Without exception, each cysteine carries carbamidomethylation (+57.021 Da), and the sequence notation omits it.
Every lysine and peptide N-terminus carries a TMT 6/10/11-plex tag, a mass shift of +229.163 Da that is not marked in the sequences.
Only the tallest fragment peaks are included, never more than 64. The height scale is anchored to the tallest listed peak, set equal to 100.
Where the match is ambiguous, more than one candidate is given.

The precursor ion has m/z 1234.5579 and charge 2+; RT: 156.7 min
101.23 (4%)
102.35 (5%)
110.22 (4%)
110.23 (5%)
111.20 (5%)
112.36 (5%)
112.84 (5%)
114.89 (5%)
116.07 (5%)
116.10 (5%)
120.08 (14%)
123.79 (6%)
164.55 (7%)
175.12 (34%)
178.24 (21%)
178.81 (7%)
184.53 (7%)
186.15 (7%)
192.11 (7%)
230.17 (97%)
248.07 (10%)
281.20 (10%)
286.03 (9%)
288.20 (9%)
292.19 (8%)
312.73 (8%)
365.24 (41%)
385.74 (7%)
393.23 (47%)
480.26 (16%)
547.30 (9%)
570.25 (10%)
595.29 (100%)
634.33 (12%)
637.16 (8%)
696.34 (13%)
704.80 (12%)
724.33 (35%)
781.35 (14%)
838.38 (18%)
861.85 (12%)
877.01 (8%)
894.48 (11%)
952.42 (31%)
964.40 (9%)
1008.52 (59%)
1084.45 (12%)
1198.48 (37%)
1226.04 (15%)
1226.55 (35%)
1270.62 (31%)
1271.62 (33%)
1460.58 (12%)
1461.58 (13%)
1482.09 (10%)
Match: YSDEGGNMDFDNFISCLVR (prob. 0.99)
Modifications: only the fixed ones | Molecular formula: C103[13C]4H159N26[15N]O36S2 | Calculated monoisotopic mass: 2467.0987 Da | Precursor error: +1.0 ppm | Cleavages seen: 13 of 18 | Neutral mass: 2467.101 Da
Labelled peaks: F immonium (120.08) | y1 (175.12) | whole tag (230.17) | internal-SC (248.07) | a1 (365.24) | b1 (393.23) | b2 (480.26) | y4 (547.30) | b3 (595.29) | y5 (634.33) | a4 (696.34) | b4 (724.33) | b5 (781.35) | b6 (838.38) | y7 (894.48) | b7 (952.42) | y8 (1008.52) | b9 (1198.48) | parent-17^2+ (1226.04) | parent-17^2+ M+1 (1226.55) | y10 (1270.62) | y10 M+1 (1271.62) | b11 (1460.58) | b11 M+1 (1461.58)

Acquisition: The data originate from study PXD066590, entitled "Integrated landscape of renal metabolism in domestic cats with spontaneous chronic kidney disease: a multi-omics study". This sample is of Felis catus origin. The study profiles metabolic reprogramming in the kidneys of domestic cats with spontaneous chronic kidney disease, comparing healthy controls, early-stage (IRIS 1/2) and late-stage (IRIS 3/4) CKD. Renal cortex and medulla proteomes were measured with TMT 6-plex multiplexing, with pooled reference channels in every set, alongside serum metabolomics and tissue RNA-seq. Sample conditions: material: kidney cortex. The proteins were cleaved with trypsin. The instrument in this experiment was Orbitrap Fusion Lumos.